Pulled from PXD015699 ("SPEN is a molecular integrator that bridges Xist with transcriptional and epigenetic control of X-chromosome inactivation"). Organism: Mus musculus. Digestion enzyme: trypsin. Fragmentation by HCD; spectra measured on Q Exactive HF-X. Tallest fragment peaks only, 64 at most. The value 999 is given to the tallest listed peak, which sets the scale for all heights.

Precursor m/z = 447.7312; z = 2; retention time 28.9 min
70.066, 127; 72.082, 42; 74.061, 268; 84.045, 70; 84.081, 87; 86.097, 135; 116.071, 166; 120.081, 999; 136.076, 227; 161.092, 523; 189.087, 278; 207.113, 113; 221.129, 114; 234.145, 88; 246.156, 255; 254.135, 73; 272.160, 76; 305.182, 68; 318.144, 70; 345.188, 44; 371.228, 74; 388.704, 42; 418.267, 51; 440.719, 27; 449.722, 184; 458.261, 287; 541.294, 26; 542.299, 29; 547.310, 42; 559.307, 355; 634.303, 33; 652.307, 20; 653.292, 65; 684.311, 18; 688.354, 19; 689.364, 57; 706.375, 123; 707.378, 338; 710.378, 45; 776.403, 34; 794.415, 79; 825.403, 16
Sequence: TSFTSVSR[Label:13C(6)15N(4)]
Conf.: 99%
Modified residues: a heavy SILAC label on R8
Formula: C31[13C]6H61N7[15N]4O14
Calculated mass: 893.4482 Da
Mass error: -0.4 ppm
Bond coverage: 5 of 7
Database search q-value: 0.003
Protein: Keratin, type II cytoskeletal 5 (KRT5, P13647)
Precursor neutral mass: 893.448 Da
Stretches of unproven order: T1-S2, S7-R8
Matched peaks: 72.082: imm(V) | 74.061: a(1) | 120.081: imm(F) | 161.092: a(2) | 189.087: b(2) | 272.160: y(2) | 318.144: b(3)-H2O | 371.228: y(3) | 458.261: y(4) | 541.294: y(5)-H2O | 559.307: y(5) | 706.375: y(6)